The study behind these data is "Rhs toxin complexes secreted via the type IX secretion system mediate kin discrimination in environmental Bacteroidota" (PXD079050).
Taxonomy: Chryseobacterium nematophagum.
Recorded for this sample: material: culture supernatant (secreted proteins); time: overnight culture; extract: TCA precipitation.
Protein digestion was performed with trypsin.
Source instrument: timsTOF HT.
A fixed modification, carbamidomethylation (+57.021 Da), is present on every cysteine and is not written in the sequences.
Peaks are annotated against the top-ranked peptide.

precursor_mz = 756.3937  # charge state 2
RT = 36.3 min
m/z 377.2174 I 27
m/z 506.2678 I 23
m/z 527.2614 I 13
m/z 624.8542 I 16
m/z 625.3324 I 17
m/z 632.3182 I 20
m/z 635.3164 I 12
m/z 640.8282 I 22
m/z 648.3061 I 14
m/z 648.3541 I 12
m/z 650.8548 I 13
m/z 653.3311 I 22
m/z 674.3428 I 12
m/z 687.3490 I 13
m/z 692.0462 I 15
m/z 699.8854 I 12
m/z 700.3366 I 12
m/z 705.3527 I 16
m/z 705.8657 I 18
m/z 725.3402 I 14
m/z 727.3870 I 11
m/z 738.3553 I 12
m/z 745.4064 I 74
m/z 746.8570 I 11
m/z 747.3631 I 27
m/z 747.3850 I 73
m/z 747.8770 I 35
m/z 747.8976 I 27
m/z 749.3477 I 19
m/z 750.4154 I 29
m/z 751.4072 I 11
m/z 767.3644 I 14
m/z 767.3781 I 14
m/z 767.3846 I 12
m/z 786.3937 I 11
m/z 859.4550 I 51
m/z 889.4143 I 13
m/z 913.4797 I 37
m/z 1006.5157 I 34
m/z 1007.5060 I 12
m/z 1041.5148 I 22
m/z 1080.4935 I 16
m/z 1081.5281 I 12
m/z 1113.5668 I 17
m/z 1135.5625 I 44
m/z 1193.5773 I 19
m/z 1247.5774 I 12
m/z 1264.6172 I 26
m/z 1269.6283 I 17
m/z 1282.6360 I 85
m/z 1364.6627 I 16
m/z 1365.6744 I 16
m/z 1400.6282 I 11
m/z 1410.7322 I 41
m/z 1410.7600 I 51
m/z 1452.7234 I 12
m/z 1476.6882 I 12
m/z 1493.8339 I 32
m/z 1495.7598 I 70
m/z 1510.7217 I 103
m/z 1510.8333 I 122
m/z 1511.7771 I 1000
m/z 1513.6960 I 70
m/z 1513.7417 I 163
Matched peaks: 648.3541 [y6], 745.4064 [y7], 859.4550 [y8], 1006.5157 [y9], 1135.5625 [y10], 1282.6360 [y11], 1410.7322 [y12], 705.8657 [y12^2+], 377.2174 [b3], 506.2678 [b4], 653.3311 [b5], 767.3781 [b6], 1080.4935 [b9], 1193.5773 [b10], 1264.6172 [b11], 1365.6744 [b12], 727.3870 [y7-H2O], 635.3164 [b5-H2O], 749.3477 [b6-H2O], 1247.5774 [b11-NH3], 674.3428 [b12-H2O^2+], 625.3324 [a5], 747.3850 [prec-H2O^2+], 747.8770 [prec-NH3^2+], 1511.7771 [prec]
ID: TKFEFNPSEIATK
How sure: 99%
Could also be: none in contention
Modifications: none | Chemical formula: C69H106N16O22 | Mass error: +4.0 ppm | Share of listed intensity explained: 60% | From protein: Uncharacterized protein (D1632_12245, A0A3M7L6N4) | Location: 139-151 | Observed mass: 1510.773 Da | Peptide ends: one end was not made by the enzyme | Residues whose order the peaks leave open: S8-E9